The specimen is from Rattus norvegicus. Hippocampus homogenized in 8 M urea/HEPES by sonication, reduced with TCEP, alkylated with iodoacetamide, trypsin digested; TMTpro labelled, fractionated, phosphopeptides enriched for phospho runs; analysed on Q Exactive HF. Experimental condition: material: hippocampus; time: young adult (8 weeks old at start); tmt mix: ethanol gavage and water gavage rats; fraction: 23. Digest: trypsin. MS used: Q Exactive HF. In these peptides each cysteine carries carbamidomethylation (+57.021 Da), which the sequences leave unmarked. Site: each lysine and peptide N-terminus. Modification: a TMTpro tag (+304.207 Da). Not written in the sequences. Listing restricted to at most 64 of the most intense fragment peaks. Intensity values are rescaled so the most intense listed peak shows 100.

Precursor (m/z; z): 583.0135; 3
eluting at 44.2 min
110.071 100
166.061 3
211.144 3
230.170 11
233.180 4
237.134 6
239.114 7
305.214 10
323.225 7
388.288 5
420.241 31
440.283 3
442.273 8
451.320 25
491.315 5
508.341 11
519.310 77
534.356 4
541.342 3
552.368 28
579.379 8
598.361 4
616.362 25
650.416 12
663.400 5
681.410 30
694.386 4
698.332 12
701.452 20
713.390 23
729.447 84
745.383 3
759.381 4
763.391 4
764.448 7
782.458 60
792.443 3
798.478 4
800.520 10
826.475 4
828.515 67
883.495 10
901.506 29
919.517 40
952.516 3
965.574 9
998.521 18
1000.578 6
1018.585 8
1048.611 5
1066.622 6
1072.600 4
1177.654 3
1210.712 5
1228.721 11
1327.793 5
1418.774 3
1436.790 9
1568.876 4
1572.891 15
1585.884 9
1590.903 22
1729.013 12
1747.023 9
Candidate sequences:
1. DVPIVHTETK: 99%
Elemental formula: C66[13C]14H133N15[15N]4O23 | Precursor error: +0.8 ppm | Cleavages seen: 9 of 9 | Source protein: Protein 4.1 (Epb41, A6ISR5) | Position in protein: 918-927 | Measured neutral mass: 1746.019 Da | Stretches of unproven order: none
Assigned peaks:
110.071 100 <Imm-H>
166.061 3 <n/a>
211.144 3 <internal PI>
230.170 11 <n/a>
233.180 4 <n/a>
237.134 6 <internal VH>
239.114 7 <internal HT>
305.214 10 <cleaved tag>
323.225 7 <n/a>
388.288 5 <n/a>
420.241 31 <b1>
440.283 3 <n/a>
442.273 8 <n/a>
451.320 25 <y1>
491.315 5 <a2>
508.341 11 <n/a>
519.310 77 <b2>
534.356 4 <y2-18>
541.342 3 <n/a>
552.368 28 <y2>
579.379 8 <n/a>
598.361 4 <n/a>
616.362 25 <b3>
650.416 12 <n/a>
663.400 5 <y3-18>
681.410 30 <y3>
694.386 4 <n/a>
698.332 12 <n/a>
701.452 20 <a4>
713.390 23 <n/a>
729.447 84 <b4>
745.383 3 <n/a>
759.381 4 <n/a>
763.391 4 <n/a>
764.448 7 <y4-18>
782.458 60 <y4>
792.443 3 <n/a>
798.478 4 <n/a>
800.520 10 <a5>
826.475 4 <n/a>
828.515 67 <b5>
883.495 10 <n/a>
901.506 29 <y5-18>
919.517 40 <y5>
952.516 3 <n/a>
965.574 9 <b6>
998.521 18 <n/a>
1000.578 6 <y6-18>
1018.585 8 <y6>
1048.611 5 <b7-18>
1066.622 6 <b7>
1072.600 4 <n/a>
1177.654 3 <b8-18>
1210.712 5 <y8-18>
1228.721 11 <y8>
1327.793 5 <y9>
1418.774 3 <n/a>
1436.790 9 <n/a>
1568.876 4 <n/a>
1572.891 15 <n/a>
1585.884 9 <n/a>
1590.903 22 <n/a>
1729.013 12 <n/a>
1747.023 9 <parent>